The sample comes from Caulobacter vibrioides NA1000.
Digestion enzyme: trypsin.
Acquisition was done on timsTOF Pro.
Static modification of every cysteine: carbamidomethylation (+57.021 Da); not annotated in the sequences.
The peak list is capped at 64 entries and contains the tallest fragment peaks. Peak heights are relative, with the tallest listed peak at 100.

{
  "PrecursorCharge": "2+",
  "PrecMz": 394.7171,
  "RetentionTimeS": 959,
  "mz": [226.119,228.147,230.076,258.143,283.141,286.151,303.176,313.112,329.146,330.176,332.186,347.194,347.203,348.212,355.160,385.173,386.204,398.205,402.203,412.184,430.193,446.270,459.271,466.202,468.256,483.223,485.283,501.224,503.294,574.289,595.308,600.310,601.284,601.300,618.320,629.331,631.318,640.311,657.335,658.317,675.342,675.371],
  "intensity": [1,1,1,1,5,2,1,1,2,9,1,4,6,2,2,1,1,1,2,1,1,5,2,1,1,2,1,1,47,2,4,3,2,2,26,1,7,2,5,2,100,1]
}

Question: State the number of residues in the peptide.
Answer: The peptide has 8 residues.

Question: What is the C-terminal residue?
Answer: Arginine, symbol R.

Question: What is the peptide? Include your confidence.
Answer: IGDGVTAR
Certainty: confident, 99%
Other possibilities: none found

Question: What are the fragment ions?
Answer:
* 347.203 = y(3)+ +TAR
* 446.270 = y(4)+ +V
* 503.294 = y(5)+ +G
* 618.320 = y(6)+ +D
* 675.342 = y(7)+ +G
* 228.147 = y(2)-H2O+
* 330.176 = y(3)-NH3+
* 485.283 = y(5)-H2O+
* 600.310 = y(6)-H2O+
* 601.300 = y(6)-NH3+
* 657.335 = y(7)-H2O+
* 658.317 = y(7)-NH3+
* 258.143 = a(3)+
* 386.204 = precursor-NH3++
* 230.076 = internal-GDG
* 329.146 = internal-GDGV

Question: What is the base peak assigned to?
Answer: m/z: 675.342 | Ion: y(7)+ | Description: the last 7 residues (GDGVTAR), charge 1+

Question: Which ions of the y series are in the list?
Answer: y3, y4, y5, y6 and y7.